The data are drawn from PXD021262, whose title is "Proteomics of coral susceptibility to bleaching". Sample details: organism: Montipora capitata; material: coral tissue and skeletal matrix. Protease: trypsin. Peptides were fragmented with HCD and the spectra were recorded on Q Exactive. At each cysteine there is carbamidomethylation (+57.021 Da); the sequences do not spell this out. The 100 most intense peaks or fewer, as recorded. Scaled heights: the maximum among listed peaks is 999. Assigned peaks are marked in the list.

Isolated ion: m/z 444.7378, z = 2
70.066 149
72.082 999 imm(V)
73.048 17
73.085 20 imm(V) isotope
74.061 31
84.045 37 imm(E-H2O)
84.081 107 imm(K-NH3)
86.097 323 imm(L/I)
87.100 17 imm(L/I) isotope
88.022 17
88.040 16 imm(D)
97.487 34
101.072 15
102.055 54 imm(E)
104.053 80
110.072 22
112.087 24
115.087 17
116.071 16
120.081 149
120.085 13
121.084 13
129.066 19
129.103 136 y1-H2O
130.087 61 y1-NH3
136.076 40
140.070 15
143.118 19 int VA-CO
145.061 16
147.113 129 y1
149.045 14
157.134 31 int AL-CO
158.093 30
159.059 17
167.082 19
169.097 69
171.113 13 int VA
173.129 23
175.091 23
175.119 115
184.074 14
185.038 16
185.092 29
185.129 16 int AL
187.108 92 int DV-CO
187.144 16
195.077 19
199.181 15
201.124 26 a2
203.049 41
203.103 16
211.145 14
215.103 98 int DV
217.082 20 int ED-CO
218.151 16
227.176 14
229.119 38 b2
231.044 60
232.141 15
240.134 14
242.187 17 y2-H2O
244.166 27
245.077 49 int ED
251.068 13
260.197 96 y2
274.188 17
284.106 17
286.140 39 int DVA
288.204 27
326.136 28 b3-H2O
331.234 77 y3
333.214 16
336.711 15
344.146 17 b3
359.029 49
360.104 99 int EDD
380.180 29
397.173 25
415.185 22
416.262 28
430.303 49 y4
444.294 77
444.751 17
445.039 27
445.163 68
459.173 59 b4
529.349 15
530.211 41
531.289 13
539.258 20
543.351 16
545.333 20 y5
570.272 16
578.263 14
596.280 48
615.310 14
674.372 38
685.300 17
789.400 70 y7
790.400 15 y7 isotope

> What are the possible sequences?
VEDDVALK
P(correct): 99%

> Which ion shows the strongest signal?
The peak at m/z 72.082 comes from imm(V), that is, the immonium ion of valine.

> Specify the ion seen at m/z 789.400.
m/z 789.400 is assigned as y7, that is, the last 7 residues (EDDVALK), charge 1+.

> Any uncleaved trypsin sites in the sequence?
None.

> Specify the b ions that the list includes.
b2, b3 and b4.